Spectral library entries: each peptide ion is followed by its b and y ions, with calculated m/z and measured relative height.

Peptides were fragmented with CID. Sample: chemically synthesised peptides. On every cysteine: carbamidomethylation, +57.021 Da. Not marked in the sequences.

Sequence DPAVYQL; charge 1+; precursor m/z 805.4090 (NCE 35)
260.160 : 2 = y2
284.124 : 20 = b3
383.193 : 48 = b4
423.224 : 35 = y3
522.292 : 5 = y4
546.256 : 74 = b5
593.329 : 2 = y5
674.314 : 100 = b6
690.382 : 3 = y6

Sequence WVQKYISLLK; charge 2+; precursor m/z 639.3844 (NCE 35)
260.197 : 11 = y2
286.155 : 16 = b2
287.202 : 4 = y5²⁺
353.190 : 7 = b5²⁺
373.281 : 4 = y3
409.732 : 5 = b6²⁺
414.214 : 18 = b3
432.781 : 4 = y7²⁺
453.248 : 2 = b7²⁺
460.313 : 31 = y4
496.811 : 22 = y8²⁺
509.790 : 5 = b8²⁺
542.309 : 9 = b4
546.345 : 29 = y9²⁺
566.332 : 11 = b9²⁺
573.397 : 29 = y5
705.372 : 9 = b5
736.460 : 75 = y6
818.456 : 16 = b6
864.555 : 62 = y7
905.488 : 9 = b7
992.614 : 100 = y8
1018.572 : 27 = b8
1091.682 : 5 = y9
1131.656 : 31 = b9

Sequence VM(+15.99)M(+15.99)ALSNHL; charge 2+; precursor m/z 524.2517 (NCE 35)
247.111 : 28 = b2
269.161 : 6 = y2
383.204 : 9 = y3
394.146 : 15 = b3
401.200 : 7 = y7²⁺
458.704 : 46 = b8²⁺
465.184 : 19 = b4
470.236 : 60 = y4
474.717 : 52 = y8²⁺
578.268 : 31 = b5
583.320 : 31 = y5
654.357 : 33 = y6
665.300 : 4 = b6
779.343 : 4 = b7
801.392 : 100 = y7
948.428 : 1 = y8

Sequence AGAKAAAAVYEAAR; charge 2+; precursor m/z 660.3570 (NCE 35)
200.103 : 4 = b3
246.156 : 1 = y2
271.158 : 9 = b7²⁺
317.193 : 6 = y3
328.198 : 3 = b4
399.235 : 9 = b5
446.236 : 5 = y4
470.272 : 20 = b6
502.264 : 1 = b11²⁺
541.309 : 15 = b7
560.809 : 7 = y11²⁺
573.301 : 1 = b13²⁺
596.328 : 2 = y12²⁺
609.299 : 22 = y5
612.346 : 14 = b8
624.838 : 8 = y13²⁺
708.367 : 25 = y6
711.415 : 10 = b9
779.405 : 42 = y7
850.442 : 74 = y8
874.478 : 3 = b10
921.479 : 100 = y9
1003.521 : 5 = b11
1074.558 : 2 = b12
1145.595 : 3 = b13

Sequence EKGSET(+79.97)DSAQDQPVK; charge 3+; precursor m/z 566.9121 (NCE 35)
201.603 : 1 = b4²⁺
246.181 : 2 = y2
258.145 : 3 = b2
293.663 : 2 = y5²⁺
315.166 : 2 = b3
343.234 : 34 = y3
356.631 : 5 = b6²⁺
357.693 : 24 = y6²⁺
393.211 : 24 = y7²⁺
402.198 : 5 = b4
414.145 : 4 = b7²⁺
436.727 : 6 = y8²⁺
457.661 : 8 = b8²⁺
471.293 : 18 = y4
493.179 : 15 = b9²⁺
494.241 : 10 = y9²⁺
531.241 : 100 = b5
557.208 : 80 = b10²⁺
584.748 : 1 = y10²⁺
586.320 : 52 = y5
614.722 : 17 = b11²⁺
649.269 : 4 = y11²⁺
678.751 : 25 = b12²⁺
692.785 : 4 = y12²⁺
712.255 : 8 = b6
714.378 : 78 = y6
721.296 : 6 = y13²⁺
727.278 : 82 = b13²⁺
776.812 : 48 = b14²⁺
785.415 : 15 = y7
827.282 : 4 = b7
872.447 : 2 = y8
914.314 : 6 = b8
985.351 : 5 = b9
987.474 : 8 = y9

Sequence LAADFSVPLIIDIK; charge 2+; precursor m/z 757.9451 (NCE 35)
256.166 : 1 = b3
260.197 : 3 = y2
371.193 : 6 = b4
375.224 : 6 = y3
488.308 : 11 = y4
518.261 : 10 = b5
572.852 : 3 = y10²⁺
601.392 : 4 = y5
605.293 : 6 = b6
630.366 : 2 = y11²⁺
665.884 : 2 = y12²⁺
701.403 : 4 = y13²⁺
704.361 : 23 = b7
714.476 : 4 = y6
801.414 : 2 = b8
811.529 : 100 = y7
910.597 : 21 = y8
914.498 : 2 = b9
997.629 : 40 = y9
1027.582 : 2 = b10
1140.666 : 2 = b11
1144.698 : 11 = y10
1255.693 : 3 = b12
1259.725 : 6 = y11
1330.762 : 5 = y12
1368.777 : 1 = b13

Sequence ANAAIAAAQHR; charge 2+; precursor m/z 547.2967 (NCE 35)
175.119 : 3 = y1
186.087 : 4 = b2
257.124 : 12 = b3
312.178 : 12 = y2
328.162 : 9 = b4
383.720 : 5 = y7²⁺
419.238 : 18 = y8²⁺
440.236 : 12 = y3
441.246 : 7 = b5
454.757 : 25 = y9²⁺
511.274 : 35 = y4
512.283 : 14 = b6
582.311 : 45 = y5
583.320 : 15 = b7
653.348 : 100 = y6
654.357 : 35 = b8
766.432 : 45 = y7
782.416 : 4 = b9
837.469 : 15 = y8
908.506 : 4 = y9
919.474 : 7 = b10

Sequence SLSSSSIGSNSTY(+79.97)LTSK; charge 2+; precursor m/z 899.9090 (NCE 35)
335.193 : 5 = y3
375.187 : 1 = b4
448.277 : 9 = y4
462.219 : 2 = b5
549.251 : 2 = b6
625.787 : 1 = y11²⁺
662.336 : 5 = b7
669.303 : 1 = y12²⁺
691.306 : 6 = y5
712.819 : 3 = y13²⁺
719.357 : 3 = b8
756.335 : 6 = y14²⁺
792.354 : 6 = y6
799.851 : 22 = y15²⁺
806.389 : 2 = b9
856.393 : 1 = y16²⁺
879.386 : 13 = y7
920.432 : 2 = b10
993.429 : 14 = y8
1007.464 : 1 = b11
1080.461 : 21 = y9
1108.512 : 1 = b12
1137.482 : 100 = y10
1250.566 : 20 = y11
1337.599 : 14 = y12
1351.541 : 5 = b13
1424.630 : 6 = y13
1464.625 : 5 = b14
1511.662 : 2 = y14
1565.673 : 2 = b15
1598.695 : 1 = y15

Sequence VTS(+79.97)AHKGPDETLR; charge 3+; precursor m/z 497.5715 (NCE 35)
175.119 : 5 = y1
201.123 : 35 = b2
259.650 : 12 = y4²⁺
288.203 : 3 = y2
352.660 : 12 = b6²⁺
365.690 : 26 = y6²⁺
368.122 : 10 = b3
381.171 : 4 = b7²⁺
389.251 : 12 = y3
394.201 : 17 = y7²⁺
429.697 : 27 = b8²⁺
439.159 : 4 = b4
458.248 : 63 = y8²⁺
487.211 : 21 = b9²⁺
518.293 : 45 = y4
526.778 : 73 = y9²⁺
551.732 : 3 = b10²⁺
562.296 : 98 = y10²⁺
576.218 : 9 = b5
633.320 : 9 = y5
645.796 : 100 = y11²⁺
658.798 : 6 = b12²⁺
696.319 : 39 = y12²⁺
704.313 : 7 = b6
730.373 : 8 = y6
761.334 : 5 = b7
787.394 : 22 = y7
858.387 : 1 = b8
915.489 : 4 = y8

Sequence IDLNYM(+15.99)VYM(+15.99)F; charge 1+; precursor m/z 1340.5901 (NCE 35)
456.245 : 1 = b4
476.185 : 6 = y3
575.253 : 10 = y4
619.309 : 6 = b5
722.289 : 23 = y5
766.344 : 22 = b6
865.412 : 57 = b7
885.352 : 26 = y6
999.395 : 9 = y7
1028.476 : 48 = b8
1112.479 : 28 = y8
1175.511 : 100 = b9
1227.506 : 4 = y9